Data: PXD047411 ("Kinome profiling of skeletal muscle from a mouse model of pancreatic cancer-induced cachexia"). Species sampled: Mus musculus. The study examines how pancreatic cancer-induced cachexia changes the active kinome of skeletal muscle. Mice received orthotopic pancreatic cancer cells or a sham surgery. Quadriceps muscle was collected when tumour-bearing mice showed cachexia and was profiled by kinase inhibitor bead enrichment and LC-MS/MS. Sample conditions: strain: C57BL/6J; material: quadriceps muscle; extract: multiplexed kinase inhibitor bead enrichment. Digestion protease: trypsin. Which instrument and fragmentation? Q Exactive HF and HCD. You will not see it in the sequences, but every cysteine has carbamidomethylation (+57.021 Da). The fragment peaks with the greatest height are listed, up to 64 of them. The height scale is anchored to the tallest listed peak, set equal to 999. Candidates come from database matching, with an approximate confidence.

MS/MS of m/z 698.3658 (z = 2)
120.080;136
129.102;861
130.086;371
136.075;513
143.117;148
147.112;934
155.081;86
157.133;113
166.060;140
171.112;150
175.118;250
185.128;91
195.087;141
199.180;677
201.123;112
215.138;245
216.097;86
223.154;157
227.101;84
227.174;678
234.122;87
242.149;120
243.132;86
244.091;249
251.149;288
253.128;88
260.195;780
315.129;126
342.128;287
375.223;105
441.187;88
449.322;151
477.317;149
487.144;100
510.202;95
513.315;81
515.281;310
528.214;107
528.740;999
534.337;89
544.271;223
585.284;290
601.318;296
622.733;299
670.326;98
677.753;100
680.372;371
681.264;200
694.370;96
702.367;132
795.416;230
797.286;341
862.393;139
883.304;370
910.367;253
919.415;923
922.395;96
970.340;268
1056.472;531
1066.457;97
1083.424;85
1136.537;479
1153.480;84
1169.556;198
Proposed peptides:
- LIIHGCTPEDIK: 99%
Mods: only the fixed ones
Molecular formula: C61H102N16O19S
Calculated monoisotopic mass: 1394.7228 Da
Precursor error: -4.1 ppm
Intensity explained: 61%
Bonds covered: 9 of 11
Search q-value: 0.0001
Protein match: Titin (Ttn, A2ASS6)
Order taken from the database: P8-E9
Assignments: 129.10 is y1-H2O, 130.09 is y1-NH3, 147.11 is y1, 195.09 is internal HG, 199.18 is a2, 223.15 is internal IH-CO, 227.10 is internal PE, 227.17 is b2, 251.15 is internal IH, 260.20 is y2, 342.13 is internal PED, 375.22 is y3, 449.32 is a4, 477.32 is b4, 528.74 is y9^2, 534.34 is b5, 585.28 is y10^2, 601.32 is y5, 694.37 is b6, 702.37 is y6, 795.42 is b7, 862.39 is y7, 919.42 is y8, 1056.47 is y9, 1136.54 is b10, 1169.56 is y10